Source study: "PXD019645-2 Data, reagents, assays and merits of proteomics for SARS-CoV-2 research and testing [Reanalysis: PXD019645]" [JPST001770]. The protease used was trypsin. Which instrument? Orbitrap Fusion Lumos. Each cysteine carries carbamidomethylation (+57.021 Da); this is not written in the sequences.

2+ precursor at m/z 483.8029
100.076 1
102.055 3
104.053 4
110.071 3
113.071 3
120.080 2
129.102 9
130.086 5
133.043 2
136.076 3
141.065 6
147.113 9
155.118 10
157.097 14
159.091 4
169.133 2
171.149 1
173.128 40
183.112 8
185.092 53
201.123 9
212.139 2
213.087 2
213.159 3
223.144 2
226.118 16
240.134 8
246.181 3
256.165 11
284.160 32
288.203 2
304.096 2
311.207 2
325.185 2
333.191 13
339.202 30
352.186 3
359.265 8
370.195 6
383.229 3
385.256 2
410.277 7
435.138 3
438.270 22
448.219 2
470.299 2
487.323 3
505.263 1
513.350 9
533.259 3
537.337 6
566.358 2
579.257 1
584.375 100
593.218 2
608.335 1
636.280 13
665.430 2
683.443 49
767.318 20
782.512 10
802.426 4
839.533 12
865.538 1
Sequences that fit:
  VPVSPQIVK (prob. 0.55)
  VPVSQPIVK (prob. 0.10)
  VPSVQPIVK (prob. 0.10)
Precursor neutral mass: 965.591 Da
What each peak is, assuming the first: [(147.11, "y1"), (246.18, "y2"), (359.27, "y3"), (487.32, "y4"), (584.38, "y5"), (383.23, "b4"), (608.34, "b6"), (129.10, "y1-H2O"), (130.09, "y1-NH3"), (470.30, "y4-NH3"), (169.13, "a2"), (284.16, "internal-PVS"), (339.20, "internal-PQI"), (438.27, "internal-PQIV")]
Probable co-eluting peptide: SLMGMDWK (2+, m/z 484.22): b2 201.12, y2 333.19, y3 448.22, y4 579.26, y5 636.28, y6 767.32